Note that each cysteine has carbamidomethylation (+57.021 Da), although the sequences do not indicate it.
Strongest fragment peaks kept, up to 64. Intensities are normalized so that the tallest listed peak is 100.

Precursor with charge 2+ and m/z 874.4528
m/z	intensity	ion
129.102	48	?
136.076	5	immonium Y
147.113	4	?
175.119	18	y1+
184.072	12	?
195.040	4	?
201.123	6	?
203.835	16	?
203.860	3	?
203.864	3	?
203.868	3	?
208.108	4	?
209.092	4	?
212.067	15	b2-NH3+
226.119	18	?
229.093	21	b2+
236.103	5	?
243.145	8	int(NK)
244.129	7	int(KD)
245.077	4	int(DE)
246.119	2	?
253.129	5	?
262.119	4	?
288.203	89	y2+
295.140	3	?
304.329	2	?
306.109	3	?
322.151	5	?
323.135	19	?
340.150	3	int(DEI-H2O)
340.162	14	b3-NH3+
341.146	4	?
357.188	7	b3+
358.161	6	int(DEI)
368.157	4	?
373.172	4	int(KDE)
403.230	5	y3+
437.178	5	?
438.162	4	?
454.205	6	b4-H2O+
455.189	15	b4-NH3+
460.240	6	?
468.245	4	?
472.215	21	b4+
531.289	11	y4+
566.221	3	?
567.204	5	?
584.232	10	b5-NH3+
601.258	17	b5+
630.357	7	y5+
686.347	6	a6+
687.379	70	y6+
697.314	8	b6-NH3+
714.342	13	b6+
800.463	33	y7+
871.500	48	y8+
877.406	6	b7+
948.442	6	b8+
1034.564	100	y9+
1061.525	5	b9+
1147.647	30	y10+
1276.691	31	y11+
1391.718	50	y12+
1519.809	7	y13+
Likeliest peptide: NNKDEIYAIGVQDLR (confidence 0.99)
Modified residues: none; Formula: C75H122N22O26; Matched intensity: 77%; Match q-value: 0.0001

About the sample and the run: The proteins underwent trypsin digestion. Which instrument? Q Exactive.